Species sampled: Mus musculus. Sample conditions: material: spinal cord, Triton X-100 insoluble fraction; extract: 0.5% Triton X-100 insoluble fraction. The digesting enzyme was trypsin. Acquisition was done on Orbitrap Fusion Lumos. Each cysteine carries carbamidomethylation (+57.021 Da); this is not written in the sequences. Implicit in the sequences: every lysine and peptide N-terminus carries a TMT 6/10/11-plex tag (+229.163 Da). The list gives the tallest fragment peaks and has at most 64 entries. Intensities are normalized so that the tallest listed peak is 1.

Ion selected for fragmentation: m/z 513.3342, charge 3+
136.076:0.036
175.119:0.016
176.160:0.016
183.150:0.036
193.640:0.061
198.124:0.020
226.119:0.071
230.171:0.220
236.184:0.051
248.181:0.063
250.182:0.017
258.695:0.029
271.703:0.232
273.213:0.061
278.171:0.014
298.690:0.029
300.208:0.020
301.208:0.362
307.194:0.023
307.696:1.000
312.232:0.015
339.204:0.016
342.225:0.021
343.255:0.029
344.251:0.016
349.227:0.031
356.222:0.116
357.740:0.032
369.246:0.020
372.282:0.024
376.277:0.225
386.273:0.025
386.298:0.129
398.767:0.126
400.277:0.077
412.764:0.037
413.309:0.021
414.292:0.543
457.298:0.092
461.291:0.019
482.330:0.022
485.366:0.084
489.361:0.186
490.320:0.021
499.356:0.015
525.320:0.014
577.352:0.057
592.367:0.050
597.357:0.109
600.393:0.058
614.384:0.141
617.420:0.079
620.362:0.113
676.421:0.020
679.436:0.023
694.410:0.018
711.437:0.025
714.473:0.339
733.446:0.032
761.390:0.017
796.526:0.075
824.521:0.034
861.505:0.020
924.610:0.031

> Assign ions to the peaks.
307.696 (b3++) | 714.473 (y4) | 376.277 (y1) | 230.171 (tag ion) | 489.361 (y2) | 614.384 (b3) | 356.222 (b4++) | 597.357 (b3-NH3) | 617.420 (y3) | 796.526 (a5) | 226.119 (internal-PQ) | 193.640 (b1++) | 600.393 (y3-NH3) | 412.764 (b5++) | 824.521 (b5) | 357.740 (y4++) | 924.610 (y6) | 349.227 (y4-NH3++) | 298.690 (b3-H2O++) | 386.273 (b1) | 711.437 (b4) | 482.330 (b2-NH3) | 198.124 (internal-PQ-CO) | 461.291 (b6++) | 694.410 (b4-NH3) | 250.182 (b2++) | 339.204 (internal-IPQ) | 499.356 (b2) | 525.320 (b7++)

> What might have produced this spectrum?
RLDPIPQLK (prob. 99%)

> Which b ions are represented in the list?
b1, b2, b3, b4, b5, b6 and b7.

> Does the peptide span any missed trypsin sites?
Number missed: 1, directly after R1.

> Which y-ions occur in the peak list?
y1, y2, y3, y4 and y6.

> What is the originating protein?
Store-operated calcium entry-associated regulatory factor (Saraf, Q8R3Q0), residues 58 to 66.